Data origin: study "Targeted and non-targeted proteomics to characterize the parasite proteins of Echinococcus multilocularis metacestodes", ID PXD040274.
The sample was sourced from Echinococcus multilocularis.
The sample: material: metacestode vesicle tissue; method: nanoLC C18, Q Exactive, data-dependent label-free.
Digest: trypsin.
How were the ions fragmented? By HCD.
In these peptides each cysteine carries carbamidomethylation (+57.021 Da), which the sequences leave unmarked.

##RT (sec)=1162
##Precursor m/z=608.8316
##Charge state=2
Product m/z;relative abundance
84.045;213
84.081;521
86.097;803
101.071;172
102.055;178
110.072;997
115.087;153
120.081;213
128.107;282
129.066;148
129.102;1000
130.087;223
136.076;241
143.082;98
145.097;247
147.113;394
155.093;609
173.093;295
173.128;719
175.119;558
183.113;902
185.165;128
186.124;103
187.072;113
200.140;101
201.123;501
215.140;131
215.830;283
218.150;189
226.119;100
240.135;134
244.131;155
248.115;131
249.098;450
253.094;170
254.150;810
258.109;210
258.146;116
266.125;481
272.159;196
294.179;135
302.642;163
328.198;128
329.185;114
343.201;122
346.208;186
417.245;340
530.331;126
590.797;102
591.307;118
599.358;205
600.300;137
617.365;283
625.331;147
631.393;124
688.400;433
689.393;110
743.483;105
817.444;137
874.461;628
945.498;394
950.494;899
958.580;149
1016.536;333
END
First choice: VTAAGEASLAQAK 0.99
Modifications: none
Formula: C51H89N15O19
Mass error: +2.2 ppm
Explained intensity: 63%
Cleavages seen: 11 of 12
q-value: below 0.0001
Organism: Echinococcus multilocularis
Observed mass: 1215.649 Da
Order taken from the database: V1-T2
Interpreted peaks: y1+ +K at 147.11 | y2+ +A at 218.15 | y3+ +Q at 346.21 | y4+ +A at 417.25 | y5+ +L at 530.33 | y6+ +S at 617.37 | y7+ +A at 688.40 | y8+ +E at 817.44 | y9+ +G at 874.46 | y10+ +A at 945.50 | y11+ +A at 1016.54 | b2+ +VT at 201.12 | b3+ +A at 272.16 | b4+ +A at 343.20 | b7+ +GEA at 600.30 | y1-H2O+ at 129.10 | y1-NH3+ at 130.09 | y2-H2O+ at 200.14 | y3-H2O+ at 328.20 | y3-NH3+ at 329.19 | y6-H2O+ at 599.36 | b2-H2O+ at 183.11 | b3-H2O+ at 254.15 | a2+ at 173.13 | internal AA-CO at 115.09 | internal AG at 129.07 | internal AA at 143.08 | internal TA-CO at 145.10 | internal TA at 173.09 | internal GE at 187.07 | internal TAA-H2O at 226.12 | internal TAA at 244.13 | internal AGE at 258.11 | imm E-H2O at 84.05 | imm K-NH3 at 84.08 | imm L/I at 86.10 | imm Q at 101.07 | imm E at 102.06